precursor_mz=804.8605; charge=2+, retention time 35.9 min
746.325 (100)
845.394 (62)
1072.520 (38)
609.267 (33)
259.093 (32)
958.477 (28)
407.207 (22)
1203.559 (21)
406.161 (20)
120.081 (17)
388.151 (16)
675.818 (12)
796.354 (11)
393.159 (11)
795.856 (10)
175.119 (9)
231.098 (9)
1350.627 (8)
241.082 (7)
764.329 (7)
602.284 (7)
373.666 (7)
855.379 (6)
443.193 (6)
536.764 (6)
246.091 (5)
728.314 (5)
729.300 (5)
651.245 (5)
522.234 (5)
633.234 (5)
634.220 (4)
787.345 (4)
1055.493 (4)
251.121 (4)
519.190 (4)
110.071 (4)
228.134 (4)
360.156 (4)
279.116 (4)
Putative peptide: EEFMNLVHSDTMR [99%]
Modifications: none
Chemical formula: C67H105N19O23S2
Mass error: -0.5 ppm
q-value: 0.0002
Taxon: Prevotella intermedia
Observed mass: 1607.706 Da
Order not fixed by the main ion series: T11-M12
Peak labels: 110.07 (immonium H) | 120.08 (immonium F) | 175.12 (y1) | 228.13 (int(NL)) | 231.10 (a2) | 241.08 (b2-H2O) | 246.09 (int(MN)) | 251.12 (int(FM-CO)) | 259.09 (b2) | 279.12 (int(FM)) | 373.67 (y6^2) | 388.15 (b3-H2O) | 393.16 (int(FMN)) | 406.16 (b3) | 407.21 (y3) | 519.19 (b4-H2O) | 522.23 (y4) | 536.76 (y9^2) | 602.28 (y10^2) | 609.27 (y5) | 633.23 (b5-H2O) | 634.22 (b5-NH3) | 651.25 (b5) | 675.82 (y11^2) | 728.31 (y6-H2O) | 729.30 (y6-NH3) | 746.33 (y6) | 764.33 (b6) | 795.86 (precursor-H2O^2) | 796.35 (precursor-NH3^2) | 845.39 (y7) | 958.48 (y8) | 1055.49 (y9-NH3) | 1072.52 (y9) | 1203.56 (y10) | 1350.63 (y11)

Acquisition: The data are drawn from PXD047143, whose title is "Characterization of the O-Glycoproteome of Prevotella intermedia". organism=Prevotella intermedia ATCC 25611 = DSM 20706. Conditions of this sample: strain: ATCC 25611. Digest: trypsin. Note that the data were acquired on Orbitrap Fusion Lumos with HCD fragmentation.